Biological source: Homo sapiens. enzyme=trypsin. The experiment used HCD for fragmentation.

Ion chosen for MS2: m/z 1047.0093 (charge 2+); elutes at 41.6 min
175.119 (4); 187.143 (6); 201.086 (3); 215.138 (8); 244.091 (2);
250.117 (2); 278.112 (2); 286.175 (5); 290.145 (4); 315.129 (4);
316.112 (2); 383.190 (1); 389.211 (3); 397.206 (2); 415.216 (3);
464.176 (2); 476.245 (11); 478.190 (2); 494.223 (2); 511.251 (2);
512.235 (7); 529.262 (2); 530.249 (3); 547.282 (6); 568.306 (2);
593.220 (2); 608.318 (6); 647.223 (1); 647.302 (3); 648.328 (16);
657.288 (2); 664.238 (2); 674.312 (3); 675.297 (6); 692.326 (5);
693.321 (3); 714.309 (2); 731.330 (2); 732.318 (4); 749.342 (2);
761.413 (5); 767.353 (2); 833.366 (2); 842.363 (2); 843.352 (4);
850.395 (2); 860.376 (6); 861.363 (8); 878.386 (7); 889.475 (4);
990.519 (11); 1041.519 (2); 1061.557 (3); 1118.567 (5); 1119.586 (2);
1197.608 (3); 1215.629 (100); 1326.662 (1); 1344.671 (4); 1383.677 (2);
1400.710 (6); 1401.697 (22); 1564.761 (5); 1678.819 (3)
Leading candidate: TLAENYGQ[+0.9840]PGATQITASVDR (almost certain, 99%)
PTMs: deamidation on Q8
Molecular formula: C88H141N25O34
Monoisotopic mass: 2092.0073 Da
Precursor mass error: -1.5 ppm
From protein: Tetraspanin-11 (TSPAN11, A1L157)
Organism: Homo sapiens
Observed mass: 2092.004 Da
Order not shown by the fragments: T1-L2
Fragment annotation: 175.119 [y1], 290.145 [y2], 389.211 [y3], 476.245 [y4], 547.282 [y5], 648.328 [y6], 761.413 [y7], 889.475 [y8], 990.519 [y9], 1061.557 [y10], 1118.567 [y11], 1215.629 [y12], 608.318 [y12^2+], 1344.671 [y13], 1401.697 [y14], 1564.761 [y15], 215.138 [b2], 286.175 [b3], 415.216 [b4], 529.262 [b5], 692.326 [b6], 749.342 [b7], 878.386 [b8], 1197.608 [y12-H2O], 1326.662 [y13-H2O], 1383.677 [y14-H2O], 397.206 [b4-H2O], 511.251 [b5-H2O], 512.235 [b5-NH3], 674.312 [b6-H2O], 675.297 [b6-NH3], 731.330 [b7-H2O], 732.318 [b7-NH3], 860.376 [b8-H2O], 861.363 [b8-NH3], 187.143 [a2], 850.395 [a8], 201.086 [int. AE], 244.091 [int. EN], 250.117 [int. NY-CO], 278.112 [int. NY], 315.129 [int. AEN], 464.176 [int. ENYG], 478.190 [int. AENY], 568.306 [int. PGATQI]